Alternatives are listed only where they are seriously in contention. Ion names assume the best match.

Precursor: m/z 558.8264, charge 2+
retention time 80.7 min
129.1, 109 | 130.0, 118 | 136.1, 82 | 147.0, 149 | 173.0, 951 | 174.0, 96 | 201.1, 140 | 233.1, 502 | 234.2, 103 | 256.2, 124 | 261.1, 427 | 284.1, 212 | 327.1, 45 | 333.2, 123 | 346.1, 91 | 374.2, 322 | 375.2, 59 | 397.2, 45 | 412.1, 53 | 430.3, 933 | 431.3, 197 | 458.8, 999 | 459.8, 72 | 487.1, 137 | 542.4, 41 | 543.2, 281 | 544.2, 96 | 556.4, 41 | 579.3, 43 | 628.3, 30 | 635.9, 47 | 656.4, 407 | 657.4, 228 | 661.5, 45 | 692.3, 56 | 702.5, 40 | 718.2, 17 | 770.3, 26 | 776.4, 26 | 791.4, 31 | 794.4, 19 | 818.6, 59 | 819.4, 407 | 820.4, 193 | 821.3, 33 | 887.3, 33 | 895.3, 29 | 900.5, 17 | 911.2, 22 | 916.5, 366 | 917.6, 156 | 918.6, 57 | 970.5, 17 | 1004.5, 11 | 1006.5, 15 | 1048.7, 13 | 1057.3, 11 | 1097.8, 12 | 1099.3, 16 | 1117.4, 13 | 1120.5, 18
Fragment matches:
y1 +K: 147.0
y2 +W: 333.2
y3 +P: 430.3
y4 +L: 543.2
y5 +I: 656.4
y6 +Y: 819.4
y7 +P: 916.5
y7^2+: 458.8
b2 +SL: 201.1
b8: 970.5
y1-H2O: 129.1
y1-NH3: 130.0
b5-H2O: 556.4
a2: 173.0
immonium Y: 136.1
y3 M+1: 431.3
y4 M+1: 544.2
y5 M+1: 657.4
y6 M+1: 820.4
y7 M+1: 917.6
Likeliest peptide: SLPYILPWK - 99%
Elemental formula: C57H85N11O12; Calculated mass: 1115.6379 Da; Error: +0.3 ppm; Intensity explained: 66%; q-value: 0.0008; Observed mass: 1115.638 Da

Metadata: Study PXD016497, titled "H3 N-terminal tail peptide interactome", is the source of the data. This one is from Xenopus laevis. Sample details: material: egg extract; extract: biotinylated H3.3 N-terminal tail peptide pull-down, streptavidin beads. Protein cleavage by trypsin. Mass spectrometer: Orbitrap Fusion. Fragmentation method: HCD. Fragment m/z values are accurate only to about 0.5.